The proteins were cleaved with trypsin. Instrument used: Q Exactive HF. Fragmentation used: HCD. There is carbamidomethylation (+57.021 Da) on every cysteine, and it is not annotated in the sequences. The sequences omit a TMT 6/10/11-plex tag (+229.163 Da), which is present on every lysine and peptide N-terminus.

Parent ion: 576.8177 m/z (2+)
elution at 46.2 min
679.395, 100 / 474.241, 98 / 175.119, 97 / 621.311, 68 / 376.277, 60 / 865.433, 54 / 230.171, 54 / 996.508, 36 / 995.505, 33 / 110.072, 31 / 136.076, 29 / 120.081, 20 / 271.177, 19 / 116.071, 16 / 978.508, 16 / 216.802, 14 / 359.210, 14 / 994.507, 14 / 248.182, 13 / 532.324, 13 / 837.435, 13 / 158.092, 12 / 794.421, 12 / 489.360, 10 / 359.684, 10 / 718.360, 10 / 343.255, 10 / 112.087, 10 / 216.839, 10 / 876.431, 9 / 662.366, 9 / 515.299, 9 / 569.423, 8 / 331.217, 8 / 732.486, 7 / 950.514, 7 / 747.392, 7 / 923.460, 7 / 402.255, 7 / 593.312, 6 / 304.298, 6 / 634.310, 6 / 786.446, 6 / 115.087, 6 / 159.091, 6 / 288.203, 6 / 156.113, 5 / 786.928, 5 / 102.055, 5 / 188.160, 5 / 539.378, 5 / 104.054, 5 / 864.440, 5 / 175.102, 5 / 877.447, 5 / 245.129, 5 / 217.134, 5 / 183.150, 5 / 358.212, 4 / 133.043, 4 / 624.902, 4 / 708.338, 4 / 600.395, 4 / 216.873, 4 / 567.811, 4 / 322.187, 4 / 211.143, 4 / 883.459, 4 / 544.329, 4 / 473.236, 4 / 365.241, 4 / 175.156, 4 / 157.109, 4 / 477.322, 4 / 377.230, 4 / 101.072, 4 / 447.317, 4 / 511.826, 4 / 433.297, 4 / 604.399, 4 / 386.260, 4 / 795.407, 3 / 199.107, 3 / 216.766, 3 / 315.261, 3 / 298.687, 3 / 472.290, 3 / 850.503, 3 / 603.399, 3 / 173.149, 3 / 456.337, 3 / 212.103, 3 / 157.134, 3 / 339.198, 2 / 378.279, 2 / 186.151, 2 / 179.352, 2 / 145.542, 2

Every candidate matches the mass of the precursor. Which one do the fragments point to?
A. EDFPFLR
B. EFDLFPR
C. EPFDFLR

Answer: A
b and y ion matches: 11 for A, 6 for B and 7 for C.

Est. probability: 0.99
Peaks accounted for:
175.119 y1 +R
288.203 y2 +L
532.324 y4 +PF
679.395 y5 +F
794.421 y6 +D
359.210 b1 +E
474.241 b2 +D
621.311 b3 +F
718.360 b4 +P
865.433 b5 +F
978.508 b6 +L
157.109 y1-18
158.092 y1-17
271.177 y2-17
515.299 y4-17
662.366 y5-17
331.217 a1
593.312 a3
837.435 a5
950.514 a6
567.811 precursor-18^2
217.134 internal FP-28
245.129 internal FP
358.212 internal PFL
102.055 imm. E
112.087 imm. R-17
120.081 imm. F
230.171 tag ion